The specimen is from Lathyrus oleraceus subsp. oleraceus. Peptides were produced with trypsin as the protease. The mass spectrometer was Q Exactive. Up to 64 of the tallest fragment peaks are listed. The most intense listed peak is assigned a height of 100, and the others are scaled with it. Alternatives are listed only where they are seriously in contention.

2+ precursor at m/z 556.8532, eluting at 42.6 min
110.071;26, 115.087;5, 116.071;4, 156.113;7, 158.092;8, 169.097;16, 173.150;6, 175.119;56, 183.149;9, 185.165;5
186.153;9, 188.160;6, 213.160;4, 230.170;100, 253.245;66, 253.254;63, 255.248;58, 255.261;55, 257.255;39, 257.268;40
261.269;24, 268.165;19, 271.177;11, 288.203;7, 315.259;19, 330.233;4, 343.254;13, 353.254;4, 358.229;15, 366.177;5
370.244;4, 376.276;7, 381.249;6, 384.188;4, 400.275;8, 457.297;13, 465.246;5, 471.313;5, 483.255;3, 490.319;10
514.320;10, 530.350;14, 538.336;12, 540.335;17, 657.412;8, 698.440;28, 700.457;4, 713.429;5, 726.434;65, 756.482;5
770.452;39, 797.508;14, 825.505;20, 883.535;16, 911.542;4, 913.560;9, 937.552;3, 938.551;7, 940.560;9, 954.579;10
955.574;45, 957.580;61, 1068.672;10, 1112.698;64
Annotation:
* 175.119 = y1
* 288.203 = y2
* 713.429 = y7
* 770.452 = y8
* 343.254 = b1
* 400.275 = b2
* 457.297 = b3
* 726.434 = b6
* 825.505 = b7
* 158.092 = y1-17
* 271.177 = y2-17
* 370.244 = y3-17
* 538.336 = y5-17
* 540.335 = b4-18
* 315.259 = a1
* 698.440 = a6
* 797.508 = a7
* 1112.698 = p
* 268.165 = internal PAV
* 381.249 = internal PAVI
* 230.170 = tag ion
Sequence: [TMT6plex]-IGGTPAVIR [99%]
Mods: a TMT 6/10/11-plex tag on the N-terminus; Elemental formula: C47[13C]4H90N13[15N]O13; Calculated mass: 1111.6916 Da; Explained intensity: 42%; Bond coverage: 6 of 8; Protein: dihydroxy-acid dehydratase (KIW84_014941, A0A9D5BNY2); Position in protein: 390-398; Organism: Pisum sativum; Stretches of unproven order: T4-A6